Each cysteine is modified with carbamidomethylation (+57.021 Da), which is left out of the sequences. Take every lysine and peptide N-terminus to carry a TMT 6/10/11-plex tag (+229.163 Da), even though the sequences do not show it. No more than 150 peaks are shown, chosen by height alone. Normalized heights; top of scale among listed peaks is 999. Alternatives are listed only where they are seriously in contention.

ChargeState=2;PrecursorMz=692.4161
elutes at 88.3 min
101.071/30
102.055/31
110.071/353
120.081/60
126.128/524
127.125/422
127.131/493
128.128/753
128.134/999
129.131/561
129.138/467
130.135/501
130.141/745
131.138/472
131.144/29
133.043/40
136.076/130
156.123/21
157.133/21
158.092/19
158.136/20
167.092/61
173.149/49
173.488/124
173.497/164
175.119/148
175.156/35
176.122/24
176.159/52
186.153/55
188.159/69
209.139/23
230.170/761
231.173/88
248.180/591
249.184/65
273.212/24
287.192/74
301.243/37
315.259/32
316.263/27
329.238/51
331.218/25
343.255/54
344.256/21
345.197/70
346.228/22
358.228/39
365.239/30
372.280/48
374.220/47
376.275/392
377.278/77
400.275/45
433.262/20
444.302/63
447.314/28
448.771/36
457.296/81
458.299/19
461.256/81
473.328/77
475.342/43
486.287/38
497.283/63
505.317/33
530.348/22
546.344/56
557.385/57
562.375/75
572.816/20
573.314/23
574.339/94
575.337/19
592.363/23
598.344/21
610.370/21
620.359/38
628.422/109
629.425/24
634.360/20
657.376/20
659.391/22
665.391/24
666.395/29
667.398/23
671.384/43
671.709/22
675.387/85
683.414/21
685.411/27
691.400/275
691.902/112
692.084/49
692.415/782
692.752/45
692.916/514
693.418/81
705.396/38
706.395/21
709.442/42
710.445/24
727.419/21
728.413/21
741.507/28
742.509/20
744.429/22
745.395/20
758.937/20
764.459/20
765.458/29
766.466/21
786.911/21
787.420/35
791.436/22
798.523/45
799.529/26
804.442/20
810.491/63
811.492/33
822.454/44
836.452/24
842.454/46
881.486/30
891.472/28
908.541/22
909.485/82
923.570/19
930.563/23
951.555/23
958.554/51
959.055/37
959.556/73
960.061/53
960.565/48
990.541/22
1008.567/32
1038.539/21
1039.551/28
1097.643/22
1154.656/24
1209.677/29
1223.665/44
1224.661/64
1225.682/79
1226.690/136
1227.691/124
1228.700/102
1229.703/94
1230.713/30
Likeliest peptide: GSSITFSVK
Conf.: 99%
Elemental formula: C57[13C]8H108N12[15N]2O18 | Calculated mass: 1382.8175 Da | Share of listed intensity explained: 63% | Precursor neutral mass: 1382.818 Da
Interpreted peaks:
  376.275 y1
  475.342 y2
  562.375 y3
  709.442 y4
  810.491 y5
  923.570 y6
  1097.643 y8
  287.192 b1
  374.220 b2
  461.256 b3
  574.339 b4
  675.387 b5
  822.454 b6
  909.485 b7
  657.376 b5-H2O
  804.442 b6-H2O
  891.472 b7-H2O
  990.541 b8-H2O
  346.228 a2
  433.262 a3
  546.344 a4
  881.486 a7
  683.414 p-H2O 2+
  692.415 p 2+
  120.081 immonium F
  230.170 whole tag
  126.128 reporter
  127.125 reporter
  127.131 reporter
  128.128 reporter
  128.134 reporter
  129.131 reporter
  129.138 reporter
  130.135 reporter
  130.141 reporter
  131.138 reporter
  131.144 reporter
  231.173 whole tag iso1
  377.278 y1 iso1
  575.337 b4 iso1
  692.916 p 2+ iso1
  693.418 p 2+ iso2
  710.445 y4 iso1
  811.492 y5 iso1

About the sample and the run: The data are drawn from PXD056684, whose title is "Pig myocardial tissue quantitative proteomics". Organism(s): Sus scrofa domesticus. The sample: strain: Large White; material: myocardial tissue. Enzyme: trypsin. MS instrument: Orbitrap Fusion | fragmentation: HCD.